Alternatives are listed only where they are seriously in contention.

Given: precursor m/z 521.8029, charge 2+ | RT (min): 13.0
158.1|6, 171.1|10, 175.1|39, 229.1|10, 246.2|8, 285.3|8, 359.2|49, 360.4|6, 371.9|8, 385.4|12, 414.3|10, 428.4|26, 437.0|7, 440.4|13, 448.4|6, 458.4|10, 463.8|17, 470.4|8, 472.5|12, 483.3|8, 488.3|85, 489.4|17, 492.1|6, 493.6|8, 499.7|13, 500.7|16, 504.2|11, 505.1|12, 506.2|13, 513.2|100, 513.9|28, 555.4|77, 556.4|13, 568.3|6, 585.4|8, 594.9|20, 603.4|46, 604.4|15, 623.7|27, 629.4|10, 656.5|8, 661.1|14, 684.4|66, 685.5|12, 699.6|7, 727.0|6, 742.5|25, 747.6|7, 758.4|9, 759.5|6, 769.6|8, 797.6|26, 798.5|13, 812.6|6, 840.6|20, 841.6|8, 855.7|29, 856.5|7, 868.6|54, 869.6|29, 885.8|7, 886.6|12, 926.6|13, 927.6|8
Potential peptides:
1. VALRDELAR (0.99)
Chemical formula: C44H79N15O14 | Theoretical neutral mass: 1041.5931 Da | Error: -1.8 ppm | Share of listed intensity explained: 61% | Bonds covered: 7 of 8 | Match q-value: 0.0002 | Source protein: Uncharacterized protein (Tb05.30H13.670, Q57VB2) | Position in protein: 92-100 | Species: Trypanosoma brucei | Observed mass: 1041.591 Da | Residues the ladder does not order: L3-R4
Ion assignments: 158.1 y1-NH3, 171.1 b2, 175.1 y1, 229.1 y2-NH3, 246.2 y2, 359.2 y3, 360.4 y3 M+1, 437.0 y7++, 440.4 b4, 472.5 y8++, 488.3 y4, 489.4 y4 M+1, 513.2 p-H2O++, 555.4 b5, 556.4 b5 M+1, 585.4 y5-H2O, 603.4 y5, 604.4 y5 M+1, 684.4 b6, 685.5 b6 M+1, 769.6 a7, 797.6 b7, 798.5 b7 M+1, 868.6 b8, 869.6 b8 M+1

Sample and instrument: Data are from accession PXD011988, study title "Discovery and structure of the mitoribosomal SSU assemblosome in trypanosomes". The specimen is from Trypanosoma brucei brucei TREU927. Recorded for this sample: strain: TREU927; material: affinity-purified mitoribosomal small subunit assembly intermediate. The protease here was trypsin. Measured on LTQ Orbitrap Elite. Low-resolution MS/MS; allow 0.5 m/z on fragment masses.